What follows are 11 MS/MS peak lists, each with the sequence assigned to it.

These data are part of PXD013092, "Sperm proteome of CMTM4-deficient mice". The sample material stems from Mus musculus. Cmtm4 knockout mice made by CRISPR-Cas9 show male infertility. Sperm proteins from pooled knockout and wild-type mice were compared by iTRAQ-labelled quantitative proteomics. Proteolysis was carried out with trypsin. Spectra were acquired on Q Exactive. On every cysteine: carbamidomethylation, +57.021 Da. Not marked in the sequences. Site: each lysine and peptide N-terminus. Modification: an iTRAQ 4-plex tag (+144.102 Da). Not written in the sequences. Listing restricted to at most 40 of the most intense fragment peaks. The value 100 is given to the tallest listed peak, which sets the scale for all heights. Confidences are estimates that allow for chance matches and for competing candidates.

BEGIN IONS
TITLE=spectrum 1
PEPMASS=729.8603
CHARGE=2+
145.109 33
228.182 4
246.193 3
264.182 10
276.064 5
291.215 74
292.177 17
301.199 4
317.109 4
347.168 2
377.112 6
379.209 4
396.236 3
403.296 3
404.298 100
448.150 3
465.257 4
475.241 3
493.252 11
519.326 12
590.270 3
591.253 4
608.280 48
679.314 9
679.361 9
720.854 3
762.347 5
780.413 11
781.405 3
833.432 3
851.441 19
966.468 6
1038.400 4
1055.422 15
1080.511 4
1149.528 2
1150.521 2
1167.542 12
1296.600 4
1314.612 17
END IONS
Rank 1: FSNDATCDIK (0.99)
Organism: Mus musculus
Measured neutral mass: 1457.706 Da
Labelled peaks: 291.215 y1, 404.298 y2, 519.326 y3, 679.361 y4, 851.441 y6, 966.468 y7, 1080.511 y8, 1167.542 y9, 292.177 b1, 379.209 b2, 493.252 b3, 608.280 b4, 679.314 b5, 1055.422 b8, 833.432 y6-H2O, 1149.528 y9-H2O, 1150.521 y9-NH3, 475.241 b3-H2O, 590.270 b4-H2O, 591.253 b4-NH3, 762.347 b6-H2O, 1038.400 b8-NH3, 264.182 a1, 465.257 a3, 720.854 p-H2O++, 276.064 int. CD, 317.109 int. SND, 377.112 int. TCD, 448.150 int. DATC, 145.109 cleaved tag

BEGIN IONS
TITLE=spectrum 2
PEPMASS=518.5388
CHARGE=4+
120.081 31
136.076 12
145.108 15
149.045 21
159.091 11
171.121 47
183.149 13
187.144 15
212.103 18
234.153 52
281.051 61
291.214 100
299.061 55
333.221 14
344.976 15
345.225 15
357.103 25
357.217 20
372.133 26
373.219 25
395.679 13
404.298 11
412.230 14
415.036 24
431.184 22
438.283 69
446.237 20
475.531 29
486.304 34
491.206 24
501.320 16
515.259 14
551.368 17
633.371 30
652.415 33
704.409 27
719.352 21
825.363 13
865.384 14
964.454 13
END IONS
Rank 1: ETACTTGVLQTLTLFK (0.90)
Measured neutral mass: 2070.126 Da
Labelled peaks: 291.214 y1, 438.283 y2, 551.368 y3, 652.415 y4, 446.237 b3, 865.384 b7, 964.454 b8, 120.081 F immonium, 145.108 cleaved tag

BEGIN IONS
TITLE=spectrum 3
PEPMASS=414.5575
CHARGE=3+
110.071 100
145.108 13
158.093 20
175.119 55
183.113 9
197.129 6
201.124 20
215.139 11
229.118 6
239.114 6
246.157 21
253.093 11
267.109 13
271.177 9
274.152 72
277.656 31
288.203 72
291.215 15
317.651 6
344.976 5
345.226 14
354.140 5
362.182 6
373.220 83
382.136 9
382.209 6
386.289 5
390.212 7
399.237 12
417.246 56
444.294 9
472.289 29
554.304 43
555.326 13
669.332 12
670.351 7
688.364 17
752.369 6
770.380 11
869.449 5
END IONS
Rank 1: EVVTDHELR (0.99)
Organism: Mus musculus
Measured neutral mass: 1240.651 Da
Labelled peaks: 175.119 y1, 288.203 y2, 417.246 y3, 554.304 y4, 277.656 y4++, 669.332 y5, 770.380 y6, 869.449 y7, 274.152 b1, 373.220 b2, 472.289 b3, 688.364 b5, 158.093 y1-NH3, 271.177 y2-NH3, 399.237 y3-H2O, 752.369 y6-H2O, 555.326 b4-H2O, 670.351 b5-H2O, 246.157 a1, 345.226 a2, 444.294 a3, 183.113 int. VT-H2O, 201.124 int. VT, 239.114 int. HE-CO, 253.093 int. DH, 267.109 int. HE, 354.140 int. TDH, 382.136 int. DHE, 110.071 H immonium, 145.108 cleaved tag

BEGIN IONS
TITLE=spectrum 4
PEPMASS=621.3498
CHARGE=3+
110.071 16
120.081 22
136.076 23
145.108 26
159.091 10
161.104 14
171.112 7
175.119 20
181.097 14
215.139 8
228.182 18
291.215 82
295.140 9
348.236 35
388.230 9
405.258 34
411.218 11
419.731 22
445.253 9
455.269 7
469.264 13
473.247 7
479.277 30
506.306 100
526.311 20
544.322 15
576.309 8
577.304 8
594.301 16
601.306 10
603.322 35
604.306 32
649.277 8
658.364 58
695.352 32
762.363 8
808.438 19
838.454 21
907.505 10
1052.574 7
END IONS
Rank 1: VNSVNPTVVLTDMGK (0.99)
Organism: Mus musculus
Measured neutral mass: 1861.028 Da
Labelled peaks: 291.215 y1, 348.236 y2, 479.277 y3, 594.301 y4, 695.352 y5, 808.438 y6, 907.505 y7, 445.253 b3, 544.322 b4, 658.364 b5, 526.311 b4-H2O, 838.454 b7-H2O, 215.139 int. LT, 145.108 cleaved tag

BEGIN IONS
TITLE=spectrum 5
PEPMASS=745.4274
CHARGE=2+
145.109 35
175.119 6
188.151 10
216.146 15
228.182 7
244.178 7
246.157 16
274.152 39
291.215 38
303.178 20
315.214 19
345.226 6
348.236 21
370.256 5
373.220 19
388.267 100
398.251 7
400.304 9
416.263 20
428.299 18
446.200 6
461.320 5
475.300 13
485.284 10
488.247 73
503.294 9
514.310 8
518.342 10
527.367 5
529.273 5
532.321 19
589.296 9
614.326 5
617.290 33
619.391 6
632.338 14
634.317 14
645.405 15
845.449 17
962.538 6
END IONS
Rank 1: ASLSENVLGSPK (0.99)
Organism: Mus musculus
Measured neutral mass: 1488.840 Da
Labelled peaks: 291.215 y1, 388.267 y2, 475.300 y3, 532.321 y4, 645.405 y5, 216.146 b1, 303.178 b2, 416.263 b3, 503.294 b4, 632.338 b5, 845.449 b7, 370.256 y2-H2O, 514.310 y4-H2O, 398.251 b3-H2O, 485.284 b4-H2O, 614.326 b5-H2O, 188.151 a1, 145.109 cleaved tag

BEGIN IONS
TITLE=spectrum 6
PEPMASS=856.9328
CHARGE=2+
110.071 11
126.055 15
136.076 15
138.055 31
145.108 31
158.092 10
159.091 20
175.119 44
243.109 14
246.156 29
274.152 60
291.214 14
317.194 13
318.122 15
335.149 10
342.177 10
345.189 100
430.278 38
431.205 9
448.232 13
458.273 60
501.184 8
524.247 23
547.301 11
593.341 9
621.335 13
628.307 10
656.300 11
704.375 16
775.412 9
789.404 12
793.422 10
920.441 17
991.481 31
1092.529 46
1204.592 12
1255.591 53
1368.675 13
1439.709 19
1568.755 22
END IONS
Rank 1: EAIYTAMNQVLCR (0.99)
Organism: Mus musculus
Measured neutral mass: 1711.851 Da
Labelled peaks: 175.119 y1, 335.149 y2, 448.232 y3, 547.301 y4, 789.404 y6, 920.441 y7, 991.481 y8, 1092.529 y9, 1255.591 y10, 1368.675 y11, 1439.709 y12, 274.152 b1, 345.189 b2, 458.273 b3, 621.335 b4, 793.422 b6, 158.092 y1-NH3, 318.122 y2-NH3, 431.205 y3-NH3, 704.375 b5-H2O, 775.412 b6-H2O, 246.156 a1, 317.194 a2, 430.278 a3, 593.341 a4, 243.109 int. NQ, 342.177 int. NQV, 136.076 Y immonium, 145.108 cleaved tag

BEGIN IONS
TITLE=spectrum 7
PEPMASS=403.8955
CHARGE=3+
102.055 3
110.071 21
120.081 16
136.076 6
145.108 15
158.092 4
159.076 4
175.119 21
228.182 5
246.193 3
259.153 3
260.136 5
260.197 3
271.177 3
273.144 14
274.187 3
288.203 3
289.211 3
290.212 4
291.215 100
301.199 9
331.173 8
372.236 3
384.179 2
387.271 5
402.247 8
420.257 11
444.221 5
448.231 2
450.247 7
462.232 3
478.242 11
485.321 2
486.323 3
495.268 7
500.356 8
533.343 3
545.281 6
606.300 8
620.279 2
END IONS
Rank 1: DAFQALEK (0.99)
Organism: Mus musculus
Measured neutral mass: 1208.665 Da
Labelled peaks: 291.215 y1, 420.257 y2, 533.343 y3, 260.136 b1, 331.173 b2, 478.242 b3, 606.300 b4, 274.187 y1-NH3, 402.247 y2-H2O, 450.247 a3, 102.055 E immonium, 120.081 F immonium, 145.108 cleaved tag

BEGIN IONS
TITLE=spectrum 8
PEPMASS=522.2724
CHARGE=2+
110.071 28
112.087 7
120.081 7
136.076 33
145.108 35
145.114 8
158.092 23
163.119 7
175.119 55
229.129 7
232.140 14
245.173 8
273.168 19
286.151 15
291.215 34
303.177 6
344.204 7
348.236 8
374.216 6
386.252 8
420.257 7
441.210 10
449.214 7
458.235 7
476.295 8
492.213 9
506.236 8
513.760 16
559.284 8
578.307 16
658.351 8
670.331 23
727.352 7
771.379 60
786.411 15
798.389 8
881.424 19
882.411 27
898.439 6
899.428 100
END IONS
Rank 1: QTFGYGAR (0.99)
Organism: Mus musculus
Measured neutral mass: 1042.530 Da
Labelled peaks: 175.119 y1, 303.177 y3, 670.331 y6, 771.379 y7, 273.168 b1, 374.216 b2, 578.307 b4, 798.389 b6, 158.092 y1-NH3, 229.129 y2-NH3, 286.151 y3-NH3, 449.214 y4-NH3, 506.236 y5-NH3, 245.173 a1, 513.760 p-NH3++, 112.087 R-NH3 immonium, 120.081 F immonium, 136.076 Y immonium, 145.108 cleaved tag

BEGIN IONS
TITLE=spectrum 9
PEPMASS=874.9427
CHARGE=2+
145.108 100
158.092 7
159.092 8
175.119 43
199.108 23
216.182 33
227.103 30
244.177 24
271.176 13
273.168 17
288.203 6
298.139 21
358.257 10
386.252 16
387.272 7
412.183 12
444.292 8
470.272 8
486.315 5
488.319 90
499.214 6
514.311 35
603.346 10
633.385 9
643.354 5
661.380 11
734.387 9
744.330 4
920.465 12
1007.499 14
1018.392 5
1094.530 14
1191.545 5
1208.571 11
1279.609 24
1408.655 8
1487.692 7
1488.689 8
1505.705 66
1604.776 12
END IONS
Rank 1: VPEANSSWMDTVIR (0.99)
Organism: Mus musculus
Measured neutral mass: 1747.871 Da
Labelled peaks: 175.119 y1, 288.203 y2, 387.272 y3, 488.319 y4, 603.346 y5, 734.387 y6, 920.465 y7, 1007.499 y8, 1094.530 y9, 1208.571 y10, 1279.609 y11, 1408.655 y12, 1505.705 y13, 244.177 b1, 470.272 b3, 158.092 y1-NH3, 271.176 y2-NH3, 1191.545 y10-NH3, 1487.692 y13-H2O, 1488.689 y13-NH3, 216.182 a1, 199.108 int. PE-CO, 227.103 int. PE, 298.139 int. PEA, 412.183 int. PEAN, 499.214 int. PEANS, 159.092 W immonium, 145.108 cleaved tag

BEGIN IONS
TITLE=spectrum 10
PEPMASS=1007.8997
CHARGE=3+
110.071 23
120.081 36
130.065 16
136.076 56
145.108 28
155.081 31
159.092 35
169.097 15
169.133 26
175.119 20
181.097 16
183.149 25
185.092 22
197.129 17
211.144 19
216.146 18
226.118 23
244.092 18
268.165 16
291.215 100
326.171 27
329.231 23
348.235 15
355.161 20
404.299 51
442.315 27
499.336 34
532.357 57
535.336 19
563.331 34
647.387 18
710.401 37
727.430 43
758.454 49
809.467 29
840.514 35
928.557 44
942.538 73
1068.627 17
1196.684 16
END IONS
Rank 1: AILGPMLLDQPLDGVTTSLPSPEQLK (0.99)
Organism: Mus musculus
Measured neutral mass: 3020.677 Da
Labelled peaks: 291.215 y1, 404.299 y2, 532.357 y3, 758.454 y5, 942.538 y7, 216.146 b1, 329.231 b2, 442.315 b3, 499.336 b4, 727.430 b6, 840.514 b7, 1068.627 b9, 1196.684 b10, 155.081 int. GP, 183.149 int. PL-CO, 185.092 int. PS, 211.144 int. PL, 226.118 int. QP, 244.092 int. DQ, 268.165 int. LGP, 326.171 int. PLD, 355.161 int. PEQ, 145.108 cleaved tag

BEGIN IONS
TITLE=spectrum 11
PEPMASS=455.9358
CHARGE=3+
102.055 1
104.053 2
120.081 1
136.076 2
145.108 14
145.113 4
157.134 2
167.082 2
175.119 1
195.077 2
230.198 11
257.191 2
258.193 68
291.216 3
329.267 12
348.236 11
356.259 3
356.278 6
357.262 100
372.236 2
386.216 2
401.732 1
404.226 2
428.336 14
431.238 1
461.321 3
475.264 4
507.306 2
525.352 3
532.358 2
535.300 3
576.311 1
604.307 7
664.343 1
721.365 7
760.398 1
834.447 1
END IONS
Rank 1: LNYEGLAIGK (0.99)
Organism: Mus musculus
Measured neutral mass: 1364.786 Da
Labelled peaks: 291.216 y1, 348.236 y2, 461.321 y3, 532.358 y4, 258.193 b1, 372.236 b2, 535.300 b3, 664.343 b4, 721.365 b5, 834.447 b6, 230.198 a1, 507.306 a3, 102.055 E immonium, 136.076 Y immonium, 145.108 cleaved tag